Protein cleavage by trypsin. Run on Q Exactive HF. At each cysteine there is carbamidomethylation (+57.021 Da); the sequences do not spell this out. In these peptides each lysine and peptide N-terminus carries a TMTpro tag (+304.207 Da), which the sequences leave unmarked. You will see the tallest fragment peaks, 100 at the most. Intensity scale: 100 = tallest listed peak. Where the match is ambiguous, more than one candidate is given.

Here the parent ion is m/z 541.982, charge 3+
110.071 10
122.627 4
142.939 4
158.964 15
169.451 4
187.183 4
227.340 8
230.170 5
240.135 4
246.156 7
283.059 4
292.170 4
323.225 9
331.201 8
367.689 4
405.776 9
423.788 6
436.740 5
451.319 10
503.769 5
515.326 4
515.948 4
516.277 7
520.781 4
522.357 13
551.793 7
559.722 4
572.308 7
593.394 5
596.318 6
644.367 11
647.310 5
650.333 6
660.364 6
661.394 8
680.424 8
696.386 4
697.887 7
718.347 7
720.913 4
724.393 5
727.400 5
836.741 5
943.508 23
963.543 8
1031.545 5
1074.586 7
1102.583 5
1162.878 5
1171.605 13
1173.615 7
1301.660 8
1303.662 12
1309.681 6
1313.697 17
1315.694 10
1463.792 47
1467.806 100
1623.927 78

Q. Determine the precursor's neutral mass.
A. The value is 1622.924 Da, the product of (m/z − 1.00728) and 3.

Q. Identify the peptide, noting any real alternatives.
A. RAEPGESAAK (near certain)

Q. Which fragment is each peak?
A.
m/z 331.201: b3^2
m/z 451.319: y1
m/z 515.326: b2-17
m/z 516.277: b7^2
m/z 522.357: y2
m/z 551.793: b8^2
m/z 593.394: y3
m/z 644.367: b3-17
m/z 661.394: b3
m/z 680.424: y4
m/z 963.543: y7
m/z 1031.545: b7
m/z 1074.586: a8
m/z 1102.583: b8
m/z 1173.615: b9
m/z 1623.927: precursor

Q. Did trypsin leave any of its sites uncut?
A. It contains 1, located after R1.

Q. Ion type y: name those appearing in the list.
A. y1, y2, y3, y4 and y7.